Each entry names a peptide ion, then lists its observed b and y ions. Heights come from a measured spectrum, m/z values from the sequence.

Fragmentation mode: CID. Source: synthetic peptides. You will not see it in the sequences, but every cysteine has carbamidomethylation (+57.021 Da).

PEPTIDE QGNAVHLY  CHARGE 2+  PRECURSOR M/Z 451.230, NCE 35
{182.081, 25%} y1, {186.087, 4%} b2, {295.165, 32%} y2, {300.130, 3%} b3, {304.151, 5%} b6^2, {358.690, 7%} y6^2,
{360.693, 24%} b7^2, {371.167, 4%} b4, {387.201, 2%} y7^2, {432.224, 100%} y3, {470.236, 3%} b5, {531.293, 72%} y4,
{602.330, 22%} y5, {607.295, 8%} b6, {716.373, 7%} y6, {720.379, 9%} b7, {773.394, 4%} y7

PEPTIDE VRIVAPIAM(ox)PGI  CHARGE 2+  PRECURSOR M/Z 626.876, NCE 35
{286.176, 44%} y3, {369.261, 1%} b3, {433.212, 7%} y4, {468.329, 11%} b4, {484.292, 8%} b9^2, {504.249, 3%} y5,
{532.818, 2%} b10^2, {539.366, 24%} b5, {561.329, 9%} b11^2, {577.342, 1%} y11^2, {617.333, 5%} y6, {714.385, 20%} y7,
{749.503, 11%} b7, {785.423, 9%} y8, {820.540, 11%} b8, {967.576, 100%} b9, {997.575, 1%} y10

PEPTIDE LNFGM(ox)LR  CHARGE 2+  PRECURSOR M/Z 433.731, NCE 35
{175.119, 3%} y1, {228.134, 39%} b2, {288.203, 5%} y2, {320.168, 6%} y5^2, {375.203, 15%} b3, {377.189, 3%} y6^2,
{492.260, 34%} y4, {579.260, 1%} b5, {639.328, 100%} y5, {692.344, 1%} b6, {753.371, 9%} y6